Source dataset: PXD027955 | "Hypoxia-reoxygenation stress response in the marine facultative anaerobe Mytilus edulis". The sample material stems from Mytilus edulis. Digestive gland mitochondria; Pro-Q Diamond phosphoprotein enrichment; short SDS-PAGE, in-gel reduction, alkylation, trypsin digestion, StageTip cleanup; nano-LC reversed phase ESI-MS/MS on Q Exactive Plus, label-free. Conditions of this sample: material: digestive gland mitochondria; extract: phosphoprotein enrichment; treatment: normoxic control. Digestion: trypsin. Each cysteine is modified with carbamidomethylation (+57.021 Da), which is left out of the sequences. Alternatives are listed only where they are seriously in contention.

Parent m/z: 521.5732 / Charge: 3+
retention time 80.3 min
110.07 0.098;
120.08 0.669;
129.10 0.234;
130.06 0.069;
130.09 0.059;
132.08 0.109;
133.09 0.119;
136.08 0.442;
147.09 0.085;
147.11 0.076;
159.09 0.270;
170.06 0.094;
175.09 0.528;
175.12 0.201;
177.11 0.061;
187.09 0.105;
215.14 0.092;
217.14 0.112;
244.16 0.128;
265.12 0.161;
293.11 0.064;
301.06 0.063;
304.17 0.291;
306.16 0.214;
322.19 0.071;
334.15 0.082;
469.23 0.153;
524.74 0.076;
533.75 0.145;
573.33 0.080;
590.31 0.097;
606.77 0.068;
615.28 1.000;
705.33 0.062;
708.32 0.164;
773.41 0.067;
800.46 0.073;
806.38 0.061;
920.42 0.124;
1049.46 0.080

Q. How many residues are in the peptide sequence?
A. Number of residues: 11.

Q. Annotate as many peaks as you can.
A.
- 120.08: imm. F
- 136.08: imm. Y
- 159.09: imm. W
- 175.12: y1
- 265.12: internal YE-28
- 293.11: internal YE
- 304.17: y4(2+)
- 306.16: a2
- 322.19: y2
- 334.15: b2
- 469.23: y7(2+)
- 524.74: y8-18(2+)
- 533.75: y8(2+)
- 590.31: y4-17
- 606.77: y9-17(2+)
- 615.28: y9(2+)
- 705.33: y5-17
- 708.32: y10(2+)
- 806.38: y6-17
- 920.42: y7-17
- 1049.46: y8-17

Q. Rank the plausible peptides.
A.
1. FWYENTDERFR [0.99]

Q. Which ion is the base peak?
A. mz=615.28; ion=y9(2+); description=the last 9 residues (YENTDERFR), charge 2+